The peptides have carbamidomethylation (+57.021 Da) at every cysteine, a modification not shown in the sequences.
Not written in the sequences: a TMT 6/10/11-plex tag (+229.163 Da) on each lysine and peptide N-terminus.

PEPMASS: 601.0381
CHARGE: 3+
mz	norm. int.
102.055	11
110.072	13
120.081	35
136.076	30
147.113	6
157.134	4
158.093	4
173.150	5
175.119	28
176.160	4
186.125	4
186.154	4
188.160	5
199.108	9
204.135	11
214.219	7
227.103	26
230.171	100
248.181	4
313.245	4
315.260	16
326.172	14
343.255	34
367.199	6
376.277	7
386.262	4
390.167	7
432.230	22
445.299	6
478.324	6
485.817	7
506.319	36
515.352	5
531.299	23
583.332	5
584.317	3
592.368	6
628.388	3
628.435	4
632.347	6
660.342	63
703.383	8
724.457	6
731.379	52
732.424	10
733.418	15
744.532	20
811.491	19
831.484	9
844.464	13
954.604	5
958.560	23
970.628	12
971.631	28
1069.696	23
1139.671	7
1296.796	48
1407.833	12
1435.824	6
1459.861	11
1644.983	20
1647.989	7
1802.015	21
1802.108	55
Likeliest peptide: LYPEVPEVLKR
Assignment confidence: 0.99
Alternatives: none close
Modified residues: only the fixed ones; Elemental formula: C79[13C]8H143N17[15N]2O21; Precursor error: +0.5 ppm; Intensity explained: 36%; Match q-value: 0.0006; Order not shown by the fragments: P3-E4, P6-E7, V8-K10
Peak labels: 175.119 -> y1 +R, 744.532 -> y4 +VLK, 970.628 -> y6 +PE, 485.817 -> y6^2, 1069.696 -> y7 +V, 343.255 -> b1 +L, 506.319 -> b2 +Y, 831.484 -> b5 +PEV, 158.093 -> y1-NH3, 515.352 -> y2-NH3, 628.435 -> y3-NH3, 315.260 -> a1, 478.324 -> a2, 326.172 -> PEV internal, 390.167 -> YPE internal, 102.055 -> imm E, 136.076 -> imm Y, 230.171 -> tag ion

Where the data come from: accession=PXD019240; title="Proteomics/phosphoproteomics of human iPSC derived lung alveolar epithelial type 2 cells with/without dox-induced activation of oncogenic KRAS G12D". The sample was obtained from Homo sapiens. Conditions of this sample: strain: iPSC line with NKX2-1 GFP and SFTPC tdTomato reporters; material: iPSC-derived alveolar epithelial type 2 cells; genotype: doxycycline-inducible KRAS G12D in AAVS1; extract: whole proteome; tmt mix: doxycycline vs vehicle. The sample was digested using trypsin. The peptides were measured on Q Exactive HF-X. These are deconvoluted peaks, so an ion of higher charge, the precursor included, can appear at its 1+ m/z.